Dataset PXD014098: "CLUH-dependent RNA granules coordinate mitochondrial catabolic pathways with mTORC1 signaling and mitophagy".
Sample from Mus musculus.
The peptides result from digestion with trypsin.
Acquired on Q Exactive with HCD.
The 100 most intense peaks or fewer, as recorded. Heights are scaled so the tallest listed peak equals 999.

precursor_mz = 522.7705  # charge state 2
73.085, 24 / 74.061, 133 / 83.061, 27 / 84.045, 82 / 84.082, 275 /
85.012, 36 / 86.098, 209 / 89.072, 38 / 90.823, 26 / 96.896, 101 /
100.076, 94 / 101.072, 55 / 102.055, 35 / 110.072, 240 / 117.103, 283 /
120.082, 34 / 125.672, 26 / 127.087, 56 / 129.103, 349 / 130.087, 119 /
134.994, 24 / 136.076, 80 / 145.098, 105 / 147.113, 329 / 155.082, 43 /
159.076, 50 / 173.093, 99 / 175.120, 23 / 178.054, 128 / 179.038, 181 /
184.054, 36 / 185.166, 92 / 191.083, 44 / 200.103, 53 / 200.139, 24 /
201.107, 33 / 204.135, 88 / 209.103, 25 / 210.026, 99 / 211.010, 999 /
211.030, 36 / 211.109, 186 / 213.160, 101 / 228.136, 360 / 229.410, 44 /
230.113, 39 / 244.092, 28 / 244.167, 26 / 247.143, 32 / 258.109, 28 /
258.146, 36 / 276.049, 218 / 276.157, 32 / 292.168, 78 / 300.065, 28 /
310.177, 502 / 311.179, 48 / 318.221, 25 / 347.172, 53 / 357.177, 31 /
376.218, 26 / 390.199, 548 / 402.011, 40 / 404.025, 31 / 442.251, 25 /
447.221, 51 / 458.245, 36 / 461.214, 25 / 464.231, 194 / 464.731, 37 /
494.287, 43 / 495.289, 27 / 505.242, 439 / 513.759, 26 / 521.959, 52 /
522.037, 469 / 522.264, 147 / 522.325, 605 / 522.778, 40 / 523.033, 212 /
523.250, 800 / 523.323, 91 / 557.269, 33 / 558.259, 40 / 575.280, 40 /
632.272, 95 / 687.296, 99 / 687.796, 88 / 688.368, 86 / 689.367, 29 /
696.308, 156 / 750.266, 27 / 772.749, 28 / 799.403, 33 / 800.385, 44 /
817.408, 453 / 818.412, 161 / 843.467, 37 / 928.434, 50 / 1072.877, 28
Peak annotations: 84.045: imm. E-H2O | 84.082: imm. K-NH3 | 86.098: imm. L/I | 101.072: imm. Q | 102.055: imm. E | 129.103: y1-H2O | 130.087: y1-NH3 | 147.113: y1 | 200.139: a2 | 204.135: y2 | 211.109: b2-NH3 | 228.136: b2 | 357.177: b3 | 447.221: y4 | 464.231: y8-H2O++ | 464.731: y8-H2O++ isotope | 557.269: y5-H2O | 558.259: y5-NH3 | 575.280: y5 | 688.368: y6 | 689.367: y6 isotope | 799.403: y7-H2O | 800.385: y7-NH3 | 817.408: y7 | 818.412: y7 isotope | 928.434: y8-NH3
Shortlist:
* VQELQNEGK	confident, 99%
Modifications: none
Elemental formula: C43H73N13O17
Calculated monoisotopic mass: 1043.5247 Da
Mass error: +1.6 ppm
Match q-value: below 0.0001
Protein match: Copper-transporting ATPase 2 (Atp7b, Q64446)
Location: 1249-1257
Protein's organism: Mus musculus
Observed mass: 1043.526 Da
Order not fixed by the main ion series: V1-Q2, N6-E7